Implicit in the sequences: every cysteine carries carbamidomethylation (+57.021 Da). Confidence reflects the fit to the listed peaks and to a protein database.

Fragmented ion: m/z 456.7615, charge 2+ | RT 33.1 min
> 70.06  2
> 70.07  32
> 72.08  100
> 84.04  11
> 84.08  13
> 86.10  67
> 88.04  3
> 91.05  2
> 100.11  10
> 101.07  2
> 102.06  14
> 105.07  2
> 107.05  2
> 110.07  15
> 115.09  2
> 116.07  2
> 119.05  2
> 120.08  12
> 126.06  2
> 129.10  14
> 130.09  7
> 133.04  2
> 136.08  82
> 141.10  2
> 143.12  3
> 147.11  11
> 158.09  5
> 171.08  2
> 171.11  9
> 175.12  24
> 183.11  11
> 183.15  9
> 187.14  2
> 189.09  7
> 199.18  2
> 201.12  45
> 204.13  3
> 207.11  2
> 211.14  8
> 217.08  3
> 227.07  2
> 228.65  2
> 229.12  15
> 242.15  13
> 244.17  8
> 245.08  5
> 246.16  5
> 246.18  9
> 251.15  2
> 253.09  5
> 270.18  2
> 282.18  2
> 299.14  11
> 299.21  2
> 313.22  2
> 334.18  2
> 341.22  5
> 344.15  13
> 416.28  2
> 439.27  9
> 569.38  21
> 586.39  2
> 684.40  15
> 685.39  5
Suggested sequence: VEDIPLAR (confident)
Monoisotopic mass: 911.5076 Da
Mass error: +0.9 ppm
Share of listed intensity explained: 58%
Organism: Homo sapiens
Fragment ions:
mz,ion
70.07,Imm-P
72.08,Imm-V
84.04,Imm-E-H2O
86.10,Imm-L/I
88.04,Imm-D
102.06,Imm-E
158.09,y1-NH3
175.12,y1
183.15,internal IP-CO
201.12,a2
211.14,internal IP
217.08,internal ED-CO
227.07,internal ED-H2O
228.65,y4^2
229.12,b2
245.08,internal ED
246.16,y2
282.18,internal PLA
344.15,b3
439.27,y4-NH3
569.38,y5
684.40,y6

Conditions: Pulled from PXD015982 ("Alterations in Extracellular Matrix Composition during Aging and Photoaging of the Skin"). Sample species: Homo sapiens. Cryo-milled skin was extracted step-wise into a cellular fraction (NaCl/CHAPS), a soluble ECM fraction (chaotrope) and an insoluble ECM fraction (CNBr digest). Each fraction was digested by FASP with trypsin and analysed by nanoLC C18 120-min gradient on an LTQ Orbitrap Velos with top-20 CID. Sample conditions: material: skin, forearm (sun-exposed); extract: cellular fraction (NaCl/CHAPS). The digestion used trypsin. The experiment used LTQ Orbitrap Velos as its mass spectrometer.